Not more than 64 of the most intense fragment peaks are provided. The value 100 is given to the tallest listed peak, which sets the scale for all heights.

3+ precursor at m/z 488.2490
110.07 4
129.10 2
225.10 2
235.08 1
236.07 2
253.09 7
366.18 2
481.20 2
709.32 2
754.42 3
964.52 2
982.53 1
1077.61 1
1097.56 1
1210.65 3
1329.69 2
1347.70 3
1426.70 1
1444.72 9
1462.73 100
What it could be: {"DHLDIDHNKKID": 0.99}
Calculated monoisotopic mass: 1461.7212 Da
Precursor mass error: +2.7 ppm
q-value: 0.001
Protein: Filaggrin (FLG, P20930)
Position in protein: 59-70
Organism: Homo sapiens
Observed mass: 1461.725 Da
Order not fixed by the main ion series: I5-D6, H7-I11
Annotation: 110.07 = imm H, 225.10 = a2+, 235.08 = b2-H2O+, 253.09 = b2+, 366.18 = b3+, 481.20 = b4+, 709.32 = b6+, 754.42 = y6+, 964.52 = y8-H2O+, 982.53 = y8+, 1097.56 = y9+, 1210.65 = y10+, 1329.69 = b11+, 1347.70 = y11+, 1462.73 = p+

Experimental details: Sample organism: Homo sapiens. Experimental condition: run type: fraction series; strain: SK-N-MC expressing HLA-A*02:01; material: cells; health: Ewing sarcoma; treatment: untreated; extract: HLA class I peptides (bb7.2 immunoprecipitation); fraction: 7. Digestion protocol: none (no protease). Measurements were performed with Orbitrap Fusion as the instrument.